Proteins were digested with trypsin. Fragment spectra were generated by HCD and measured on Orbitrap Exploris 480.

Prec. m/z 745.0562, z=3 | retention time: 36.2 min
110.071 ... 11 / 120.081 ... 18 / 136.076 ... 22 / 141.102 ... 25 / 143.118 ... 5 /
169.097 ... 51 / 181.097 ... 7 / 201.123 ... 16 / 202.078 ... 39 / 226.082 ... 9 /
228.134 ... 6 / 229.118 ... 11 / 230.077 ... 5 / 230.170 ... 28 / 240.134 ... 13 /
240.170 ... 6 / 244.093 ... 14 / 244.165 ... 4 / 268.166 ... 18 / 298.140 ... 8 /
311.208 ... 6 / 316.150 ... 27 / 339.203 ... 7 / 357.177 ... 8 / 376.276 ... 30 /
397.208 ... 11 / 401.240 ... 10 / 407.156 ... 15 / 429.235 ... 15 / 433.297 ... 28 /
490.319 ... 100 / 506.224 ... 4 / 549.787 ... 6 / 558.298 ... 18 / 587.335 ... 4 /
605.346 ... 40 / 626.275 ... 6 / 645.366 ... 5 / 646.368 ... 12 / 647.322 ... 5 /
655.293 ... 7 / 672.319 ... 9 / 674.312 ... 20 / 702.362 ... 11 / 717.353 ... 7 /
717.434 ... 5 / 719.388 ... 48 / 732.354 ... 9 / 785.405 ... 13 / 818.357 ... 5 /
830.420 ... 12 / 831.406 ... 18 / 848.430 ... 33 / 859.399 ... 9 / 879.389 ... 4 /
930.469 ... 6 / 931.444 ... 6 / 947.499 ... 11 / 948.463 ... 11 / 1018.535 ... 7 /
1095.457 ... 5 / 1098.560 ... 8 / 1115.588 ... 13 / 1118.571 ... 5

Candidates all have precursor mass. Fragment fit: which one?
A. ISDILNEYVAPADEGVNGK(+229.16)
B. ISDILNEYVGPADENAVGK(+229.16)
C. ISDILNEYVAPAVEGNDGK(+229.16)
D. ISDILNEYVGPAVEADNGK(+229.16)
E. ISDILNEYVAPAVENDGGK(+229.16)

E.

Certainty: near certain, 99%
Peak assignments: 376.276 = y1, 433.297 = y2, 490.319 = y3, 605.346 = y4, 719.388 = y5, 848.430 = y6, 947.499 = y7, 1018.535 = y8, 1115.588 = y9, 558.298 = y9 2+, 201.123 = b2, 316.150 = b3, 429.235 = b4, 785.405 = b7, 948.463 = b8, 1118.571 = b10, 587.335 = y4-H2O, 702.362 = y5-NH3, 830.420 = y6-H2O, 831.406 = y6-NH3, 1098.560 = y9-NH3, 549.787 = y9-NH3 2+, 298.140 = b3-H2O, 931.444 = b8-NH3, 401.240 = a4, 141.102 = internal AP-CO, 169.097 = internal AP, 226.082 = internal NE-H2O, 228.134 = internal LN, 229.118 = internal DI, 230.077 = internal ND, 240.134 = internal APA, 244.093 = internal NE, 268.166 = internal VAP, 339.203 = internal VAPA, 357.177 = internal LNE, 397.208 = internal PAVE, 407.156 = internal NEY, 506.224 = internal NEYV, 626.275 = internal PAVEND, 136.076 = Y immonium, 230.170 = whole tag